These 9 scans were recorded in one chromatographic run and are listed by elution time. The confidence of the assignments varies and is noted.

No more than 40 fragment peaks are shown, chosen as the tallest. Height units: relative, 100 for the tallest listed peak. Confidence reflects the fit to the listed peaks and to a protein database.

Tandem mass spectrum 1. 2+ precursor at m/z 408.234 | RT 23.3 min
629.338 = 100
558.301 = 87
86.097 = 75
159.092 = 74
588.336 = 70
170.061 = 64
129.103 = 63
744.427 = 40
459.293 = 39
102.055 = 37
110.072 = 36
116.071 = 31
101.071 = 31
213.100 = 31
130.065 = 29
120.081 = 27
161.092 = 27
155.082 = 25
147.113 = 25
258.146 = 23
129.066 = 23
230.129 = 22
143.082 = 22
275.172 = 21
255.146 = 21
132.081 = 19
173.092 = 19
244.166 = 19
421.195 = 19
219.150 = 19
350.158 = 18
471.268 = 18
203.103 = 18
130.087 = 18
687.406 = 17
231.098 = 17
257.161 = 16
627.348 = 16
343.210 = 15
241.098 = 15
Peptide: AGVEALQK
ID confidence: 95%
Not ruled out: nothing close
Calculated mass: 814.4549 Da
Marked peaks: 86.097 = imm(L/I) | 101.071 = a_2 | 102.055 = imm(E) | 129.066 = b_2 | 129.103 = y_1-H2O | 130.087 = y_1-NH3 | 147.113 = y_1 | 257.161 = y_2-H2O | 258.146 = y_2-NH3 | 275.172 = y_2 | 459.293 = y_4 | 588.336 = y_5 | 687.406 = y_6 | 744.427 = y_7

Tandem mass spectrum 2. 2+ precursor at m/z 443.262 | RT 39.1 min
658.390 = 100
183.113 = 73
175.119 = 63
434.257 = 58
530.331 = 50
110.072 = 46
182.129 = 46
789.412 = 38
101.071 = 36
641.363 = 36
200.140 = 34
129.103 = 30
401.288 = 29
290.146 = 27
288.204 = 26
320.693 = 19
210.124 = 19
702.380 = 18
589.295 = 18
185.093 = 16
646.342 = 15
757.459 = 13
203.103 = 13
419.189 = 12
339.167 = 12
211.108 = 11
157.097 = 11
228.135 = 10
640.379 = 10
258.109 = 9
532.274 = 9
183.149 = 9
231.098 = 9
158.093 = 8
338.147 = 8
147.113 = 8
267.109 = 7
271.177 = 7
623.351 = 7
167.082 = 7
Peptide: QVQELLR
ID confidence: 98%
Not ruled out: nothing close
Calculated mass: 884.5080 Da
Marked peaks: 101.071 = a_1 | 158.093 = y_1-NH3 | 175.119 = y_1 | 200.140 = a_2 | 210.124 = b_2-H2O | 211.108 = b_2-NH3 | 228.135 = b_2 | 258.109 = internal QE | 271.177 = y_2-NH3 | 288.204 = y_2 | 320.693 = y_5-H2O²⁺ | 339.167 = b_3-NH3 | 401.288 = y_3 | 434.257 = prec-H2O²⁺ | 530.331 = y_4 | 640.379 = y_5-H2O | 641.363 = y_5-NH3 | 658.390 = y_5 | 757.459 = y_6

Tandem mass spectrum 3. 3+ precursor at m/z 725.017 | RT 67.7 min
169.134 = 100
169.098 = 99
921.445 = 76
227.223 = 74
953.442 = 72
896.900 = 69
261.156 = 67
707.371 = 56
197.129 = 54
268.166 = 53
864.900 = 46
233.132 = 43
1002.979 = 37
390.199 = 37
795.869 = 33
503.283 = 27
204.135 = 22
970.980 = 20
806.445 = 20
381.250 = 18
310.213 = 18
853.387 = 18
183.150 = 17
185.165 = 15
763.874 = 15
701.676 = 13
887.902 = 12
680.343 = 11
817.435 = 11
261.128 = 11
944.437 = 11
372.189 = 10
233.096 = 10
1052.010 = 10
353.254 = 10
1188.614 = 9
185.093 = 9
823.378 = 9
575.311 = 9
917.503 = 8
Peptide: unassigned

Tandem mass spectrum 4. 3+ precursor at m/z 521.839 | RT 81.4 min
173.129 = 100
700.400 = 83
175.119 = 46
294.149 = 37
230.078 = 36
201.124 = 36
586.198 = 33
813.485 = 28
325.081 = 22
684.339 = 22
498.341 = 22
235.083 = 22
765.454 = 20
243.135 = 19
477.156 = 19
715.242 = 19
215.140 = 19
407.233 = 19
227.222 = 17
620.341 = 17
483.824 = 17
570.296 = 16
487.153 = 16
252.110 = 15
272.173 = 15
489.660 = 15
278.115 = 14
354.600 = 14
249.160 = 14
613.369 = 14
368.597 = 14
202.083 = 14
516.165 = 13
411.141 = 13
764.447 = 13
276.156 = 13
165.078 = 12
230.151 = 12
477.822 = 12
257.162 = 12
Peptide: no confident match

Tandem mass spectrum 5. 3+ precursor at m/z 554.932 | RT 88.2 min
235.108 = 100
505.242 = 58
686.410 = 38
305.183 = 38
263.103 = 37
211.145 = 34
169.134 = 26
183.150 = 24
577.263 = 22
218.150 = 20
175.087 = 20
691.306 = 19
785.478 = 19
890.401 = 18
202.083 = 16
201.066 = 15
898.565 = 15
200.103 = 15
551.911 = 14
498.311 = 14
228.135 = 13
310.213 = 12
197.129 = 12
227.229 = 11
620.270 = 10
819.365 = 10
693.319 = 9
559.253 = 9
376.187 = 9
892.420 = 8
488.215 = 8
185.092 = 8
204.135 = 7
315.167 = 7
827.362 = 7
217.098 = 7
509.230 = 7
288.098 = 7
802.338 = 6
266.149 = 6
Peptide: none found

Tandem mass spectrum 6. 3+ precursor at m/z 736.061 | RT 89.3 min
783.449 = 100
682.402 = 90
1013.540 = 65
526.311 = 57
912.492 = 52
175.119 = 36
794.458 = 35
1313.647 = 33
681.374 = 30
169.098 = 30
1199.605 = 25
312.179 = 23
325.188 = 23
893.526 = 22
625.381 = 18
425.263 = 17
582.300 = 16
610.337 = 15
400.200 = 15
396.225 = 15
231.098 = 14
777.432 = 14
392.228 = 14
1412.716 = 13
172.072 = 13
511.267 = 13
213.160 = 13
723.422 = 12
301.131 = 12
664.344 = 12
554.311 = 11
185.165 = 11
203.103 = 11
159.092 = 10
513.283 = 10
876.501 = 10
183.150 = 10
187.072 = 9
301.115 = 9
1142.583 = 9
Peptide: FAIKDFELFSDVLVNPHSK
ID confidence: 60%
Not ruled out: nothing close
Marked peaks: 582.300 = y_5 | 664.344 = y_6-NH3 | 681.374 = y_6 | 777.432 = y_7-NH3 | 794.458 = y_7 | 876.501 = y_8-NH3 | 893.526 = y_8 | 1313.647 = b_11 | 1412.716 = b_12

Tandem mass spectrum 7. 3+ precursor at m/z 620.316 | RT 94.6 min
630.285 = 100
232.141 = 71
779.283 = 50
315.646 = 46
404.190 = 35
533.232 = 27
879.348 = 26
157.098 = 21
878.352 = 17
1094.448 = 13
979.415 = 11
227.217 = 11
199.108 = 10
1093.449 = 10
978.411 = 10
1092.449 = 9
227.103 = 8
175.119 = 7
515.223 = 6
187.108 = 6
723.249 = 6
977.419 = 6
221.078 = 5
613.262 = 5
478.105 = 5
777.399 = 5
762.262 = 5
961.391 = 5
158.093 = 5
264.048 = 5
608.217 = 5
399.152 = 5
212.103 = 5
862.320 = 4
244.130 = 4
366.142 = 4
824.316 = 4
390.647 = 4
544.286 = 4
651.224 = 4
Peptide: GHPFFSVPNVVDELSSK
ID confidence: 55%
Not ruled out: nothing close
Marked peaks: 544.286 = y_10²⁺ | 777.399 = y_7

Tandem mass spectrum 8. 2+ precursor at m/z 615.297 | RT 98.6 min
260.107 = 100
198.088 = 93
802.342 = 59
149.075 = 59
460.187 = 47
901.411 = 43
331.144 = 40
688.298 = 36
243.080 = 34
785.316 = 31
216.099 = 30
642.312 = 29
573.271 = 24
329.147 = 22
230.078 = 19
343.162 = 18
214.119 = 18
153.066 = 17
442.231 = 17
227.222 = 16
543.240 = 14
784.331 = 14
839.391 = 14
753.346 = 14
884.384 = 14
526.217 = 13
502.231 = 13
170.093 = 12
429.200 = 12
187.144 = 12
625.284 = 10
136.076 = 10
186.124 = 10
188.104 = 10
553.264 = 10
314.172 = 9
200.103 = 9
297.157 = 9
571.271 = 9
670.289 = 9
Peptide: none found

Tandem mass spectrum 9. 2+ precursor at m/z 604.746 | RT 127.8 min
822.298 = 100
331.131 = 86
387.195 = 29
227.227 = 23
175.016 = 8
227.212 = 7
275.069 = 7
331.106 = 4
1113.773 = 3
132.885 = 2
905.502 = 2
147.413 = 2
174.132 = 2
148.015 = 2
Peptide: no peptide assigned

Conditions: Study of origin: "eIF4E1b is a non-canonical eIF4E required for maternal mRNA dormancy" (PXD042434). This sample is of Danio rerio origin. Peptides were generated by digestion with trypsin. Tandem mass spectra were obtained by HCD.